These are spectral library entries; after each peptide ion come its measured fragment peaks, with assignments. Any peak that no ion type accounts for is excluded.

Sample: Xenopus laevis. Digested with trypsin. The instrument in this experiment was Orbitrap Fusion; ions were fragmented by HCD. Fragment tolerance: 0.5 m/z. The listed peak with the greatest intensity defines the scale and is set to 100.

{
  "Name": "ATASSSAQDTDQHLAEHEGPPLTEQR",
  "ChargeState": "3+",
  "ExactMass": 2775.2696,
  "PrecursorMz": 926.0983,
  "msms": {"145.1": [21, "a2+"], "155.1": [66, "b2-H2O+"], "173.1": [24, "b2+"], "175.1": [18, "y1+"], "226.1": [39, "b3-H2O+"], "303.3": [36, "y2+"], "313.3": [22, "b4-H2O+"], "331.1": [34, "b4+"], "420.8": [23, "y7++"], "533.4": [17, "y4+"], "558.2": [23, "b7-H2O+"], "582.3": [21, "y10++ or b12++"], "739.3": [23, "y13++"], "787.5": [35, "y21+++"], "798.3": [19, "b16-H2O++ or y14-H2O++"], "897.4": [81, "y8+"], "898.5": [41, "y8+ iso1"], "1037.4": [90, "y18++"], "1136.8": [59, "y20++"], "1164.5": [35, "b23-NH3++ or b23-H2O++"], "1180.2": [100, "y21++"], "1223.7": [49, "y22++"], "1302.8": [24, "y24++"], "1363.7": [26, "y12+"]}
}
Estimated confidence: confident